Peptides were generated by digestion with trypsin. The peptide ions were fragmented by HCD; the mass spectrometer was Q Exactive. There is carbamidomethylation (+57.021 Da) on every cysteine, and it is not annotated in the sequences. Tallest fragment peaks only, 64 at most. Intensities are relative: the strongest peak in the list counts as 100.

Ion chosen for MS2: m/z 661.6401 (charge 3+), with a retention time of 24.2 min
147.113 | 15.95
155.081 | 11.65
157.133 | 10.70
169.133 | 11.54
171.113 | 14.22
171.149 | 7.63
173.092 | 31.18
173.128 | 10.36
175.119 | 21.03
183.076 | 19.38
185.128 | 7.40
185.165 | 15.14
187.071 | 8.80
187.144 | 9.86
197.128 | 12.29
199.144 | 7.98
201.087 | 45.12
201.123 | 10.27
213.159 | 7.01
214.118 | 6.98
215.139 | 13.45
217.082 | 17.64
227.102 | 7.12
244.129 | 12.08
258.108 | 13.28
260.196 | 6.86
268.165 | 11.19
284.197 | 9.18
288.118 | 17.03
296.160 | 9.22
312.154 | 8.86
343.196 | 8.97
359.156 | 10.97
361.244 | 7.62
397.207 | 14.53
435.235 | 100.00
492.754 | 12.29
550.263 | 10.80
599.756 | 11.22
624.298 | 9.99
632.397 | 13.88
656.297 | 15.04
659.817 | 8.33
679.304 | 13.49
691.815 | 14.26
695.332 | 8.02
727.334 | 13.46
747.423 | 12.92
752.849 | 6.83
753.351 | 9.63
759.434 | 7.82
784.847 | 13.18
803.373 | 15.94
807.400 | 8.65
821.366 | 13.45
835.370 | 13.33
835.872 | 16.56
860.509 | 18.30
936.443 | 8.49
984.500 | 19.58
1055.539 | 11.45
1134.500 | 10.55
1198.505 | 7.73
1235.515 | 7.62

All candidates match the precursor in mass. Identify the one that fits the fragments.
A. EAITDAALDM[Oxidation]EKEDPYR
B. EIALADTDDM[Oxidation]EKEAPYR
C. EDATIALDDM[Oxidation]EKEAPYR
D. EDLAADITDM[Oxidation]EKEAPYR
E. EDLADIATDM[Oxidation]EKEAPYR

Option: A; peptide: EAITDAALDM[Oxidation]EKEDPYR.

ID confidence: secure, 99%
Fragment annotation:
internal-AI-CO: 157.133
a2: 173.092
y1: 175.119
b2-H2O: 183.076
internal-AI: 185.128
internal-DA: 187.071
internal-IT-CO: 187.144
internal-IT-H2O: 197.128
b2: 201.087
internal-IT: 215.139
internal-TD: 217.082
internal-DAA: 258.108
internal-TDA: 288.118
b3-H2O: 296.160
internal-TDAA: 359.156
b4-H2O: 397.207
y3: 435.235
y4: 550.263
y9++: 599.756
y10-CH4SO++: 624.298
y10++: 656.297
y11-CH4SO++: 659.817
y5: 679.304
y11++: 691.815
y12-CH4SO++: 695.332
y12++: 727.334
y13-CH4SO++: 752.849
y13-CH4SO++ iso1: 753.351
y13++: 784.847
y14-CH4SO++: 803.373
y6: 807.400
y14++: 835.370
y14++ iso1: 835.872
y7: 936.443
y9-CH4SO: 1134.500
y9: 1198.505